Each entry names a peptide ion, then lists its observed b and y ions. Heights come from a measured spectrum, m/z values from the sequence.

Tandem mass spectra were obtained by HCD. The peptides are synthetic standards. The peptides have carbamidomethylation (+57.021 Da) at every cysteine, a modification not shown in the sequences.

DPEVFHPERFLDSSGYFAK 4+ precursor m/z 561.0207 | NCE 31
147.113 25 y_1
183.113 4 y_3^2
213.087 14 b_2
218.150 11 y_2
342.130 11 b_3
363.166 2 b_6^2
365.218 8 y_3
441.198 5 b_4
456.563 7 b_11^3
506.253 40 y_13^3
551.939 23 y_14^3
585.303 11 y_5
600.962 20 y_15^3
633.984 21 y_16^3
645.828 3 y_11^2
672.335 6 y_6
675.311 9 b_17^3
676.999 55 y_17^3
709.350 16 y_18^3
710.349 9 y_12^2
725.325 3 b_6
758.875 100 y_13^2
759.367 93 y_7
827.405 15 y_14^2
857.397 6 b_15^2
874.394 4 y_8
900.939 11 y_15^2
938.929 1 b_16^2

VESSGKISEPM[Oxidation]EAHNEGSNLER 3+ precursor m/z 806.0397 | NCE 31
175.119 19 y_1
229.118 42 b_2
304.162 4 y_2
316.150 9 b_3
403.182 2 b_4
460.204 5 b_5
507.759 2 b_10^2
528.247 40 y_9^2
531.289 2 y_4
563.765 20 y_10^2
581.276 2 b_11^2
588.299 12 b_6
618.321 5 y_5
628.287 9 y_11^2
645.798 2 b_12^2
675.342 34 y_6
681.316 2 b_13^2
701.383 25 b_7
701.804 5 y_12^2
749.846 6 b_14^2
750.331 100 y_13^2
804.385 28 y_7
806.867 5 b_15^2
814.852 8 y_14^2
858.368 57 y_15^2
871.388 5 b_16^2
914.910 48 y_16^2
917.457 18 b_9
918.428 70 y_8
978.958 10 y_17^2
1007.468 18 y_18^2
1050.984 9 y_19^2
1055.486 45 y_9
1094.500 29 y_20^2
1121.500 2 b_21^2
1126.524 16 y_10
1159.022 4 y_21^2
1255.566 9 y_11
1290.588 4 b_12
1361.625 5 b_13
1499.654 8 y_13
1715.729 2 y_15

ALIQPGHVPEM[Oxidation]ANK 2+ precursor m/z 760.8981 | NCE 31
147.113 10 y_1
185.128 43 b_2
261.156 9 y_2
298.213 41 b_3
332.193 6 y_3
426.271 9 b_4
471.229 3 y_8^2
479.228 6 y_4
499.740 2 y_9^2
548.266 42 y_10^2
608.271 2 y_5
612.296 3 y_11^2
668.838 6 y_12^2
705.324 88 y_6
717.404 11 b_7
725.380 2 y_13^2
804.392 16 y_7
816.473 19 b_8
941.451 9 y_8
998.472 10 y_9
1095.525 100 y_10
1223.584 2 y_11

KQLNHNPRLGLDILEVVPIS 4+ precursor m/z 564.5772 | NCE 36
106.050 22 y_1
110.071 7 imm(H)
219.134 12 y_2
257.161 1 b_2
311.177 1 b_5^2
316.187 63 y_3
368.198 2 b_6^2
370.245 1 b_3
415.255 1 y_4
462.925 8 b_12^3
484.288 1 b_4
500.620 8 b_13^3
538.314 7 b_14^3
581.328 17 b_15^3
614.351 1 b_16^3
621.347 3 b_5
629.355 1 y_17^3
693.884 35 b_12^2
712.430 4 y_13^2
735.390 2 b_6
750.426 58 b_13^2
806.968 36 b_14^2
871.489 100 b_15^2
921.023 35 b_16^2
943.528 1 y_17^2
970.557 3 b_17^2

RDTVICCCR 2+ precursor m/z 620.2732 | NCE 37
175.119 88 y_1
272.135 67 b_2
293.171 7 b_5^2
328.109 2 y_4^2
335.150 18 y_2
373.183 21 b_3
373.187 21 b_6^2
384.651 2 y_5^2
472.251 48 b_4
495.180 21 y_3
585.336 100 b_5
655.211 54 y_4
745.366 40 b_6
768.295 61 y_5
867.363 35 y_6
905.397 18 b_7
968.411 99 y_7
1065.427 16 b_8
1083.438 82 y_8

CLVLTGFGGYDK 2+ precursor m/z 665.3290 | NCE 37
147.113 10 y_1
262.140 22 y_2
274.122 100 b_2
373.190 51 b_3
425.203 14 y_3
482.225 22 y_4
486.274 1 b_4
539.246 39 y_5
587.322 1 b_5
686.314 15 y_6
743.336 36 y_7
844.384 37 y_8
957.468 27 y_9
1056.536 18 y_10
1169.620 1 y_11

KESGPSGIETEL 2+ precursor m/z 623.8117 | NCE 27
132.102 34 y_1
258.145 4 b_2
261.145 16 y_2
345.177 8 b_3
362.192 23 y_3
378.698 4 b_8^2
402.198 8 b_4
443.219 13 b_9^2
491.235 10 y_4
493.743 26 b_10^2
499.251 6 b_5
558.264 22 b_11^2
586.283 16 b_6
643.305 21 b_7
661.340 1 y_6
756.389 73 b_8
845.425 5 y_8
885.431 100 b_9
902.447 4 y_9
986.479 74 b_10
989.479 3 y_10
1115.521 71 b_11

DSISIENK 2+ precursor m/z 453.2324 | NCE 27
147.113 3 y_1
203.066 17 b_2
261.156 15 y_2
295.661 1 y_5^2
316.150 3 b_3
352.203 6 y_6^2
390.198 12 y_3
395.719 1 y_7^2
403.182 2 b_4
503.282 16 y_4
590.314 100 y_5
645.309 1 b_6
703.398 26 y_6
790.430 1 y_7

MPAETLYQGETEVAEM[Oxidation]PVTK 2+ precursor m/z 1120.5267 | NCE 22
248.160 18 y_2
300.138 6 b_3
429.180 27 b_4
444.282 90 y_4
530.228 21 b_5
591.317 31 y_5
625.303 22 y_11^2
643.312 51 b_6
720.360 20 y_6
791.397 56 y_7
806.375 43 b_7
890.465 34 y_8
934.434 76 b_8
1006.480 6 y_18^2
1019.508 21 y_9
1055.006 20 y_19^2
1249.598 9 y_11
1306.620 100 y_12
1350.588 8 b_12
1434.678 53 y_13
1449.657 35 b_13
1520.694 6 b_14
1597.741 61 y_14
1649.736 16 b_15
1796.772 32 b_16
1811.873 14 y_16